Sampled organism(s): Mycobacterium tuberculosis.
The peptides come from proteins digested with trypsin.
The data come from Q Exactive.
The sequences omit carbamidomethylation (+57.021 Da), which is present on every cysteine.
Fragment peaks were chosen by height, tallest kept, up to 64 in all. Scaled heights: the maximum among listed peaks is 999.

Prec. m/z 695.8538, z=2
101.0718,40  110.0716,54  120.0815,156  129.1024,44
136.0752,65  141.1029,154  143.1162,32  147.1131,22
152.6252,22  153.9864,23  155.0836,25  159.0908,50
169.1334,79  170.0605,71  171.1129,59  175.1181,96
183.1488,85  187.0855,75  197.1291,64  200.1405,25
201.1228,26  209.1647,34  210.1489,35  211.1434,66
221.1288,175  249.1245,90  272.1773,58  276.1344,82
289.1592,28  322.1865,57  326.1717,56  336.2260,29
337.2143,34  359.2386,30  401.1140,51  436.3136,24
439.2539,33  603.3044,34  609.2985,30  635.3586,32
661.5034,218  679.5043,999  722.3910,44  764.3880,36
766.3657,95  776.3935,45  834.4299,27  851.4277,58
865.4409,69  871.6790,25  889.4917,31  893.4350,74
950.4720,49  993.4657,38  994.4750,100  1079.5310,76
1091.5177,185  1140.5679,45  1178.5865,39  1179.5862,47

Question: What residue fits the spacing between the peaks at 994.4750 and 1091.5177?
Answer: Peak-to-peak difference 97.0427; matches proline (P), residue mass 97.0528.

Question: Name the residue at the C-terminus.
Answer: Arginine, R.

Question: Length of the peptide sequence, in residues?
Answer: Number of residues: 11.

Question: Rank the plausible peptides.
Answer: LWPTEEFELAR (confident, 98%)

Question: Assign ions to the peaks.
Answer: 120.08 immonium F, 159.09 immonium W, 175.12 y1, 272.18 a2, 359.24 y3, 609.30 b5-18, 635.36 y5, 764.39 y6, 893.44 y7, 994.48 y8, 1091.52 y9

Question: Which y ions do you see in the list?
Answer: y1, y3, y5, y6, y7, y8 and y9.

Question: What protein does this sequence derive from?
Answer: Mycothiol S-conjugate amidase (mca, P9WJN1), residues 260 to 270.

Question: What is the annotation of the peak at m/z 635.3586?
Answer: Peak at m/z 635.3586, assigned y5: the last 5 residues (FELAR), charge 1+.

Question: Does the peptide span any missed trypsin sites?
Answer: No missed cleavages.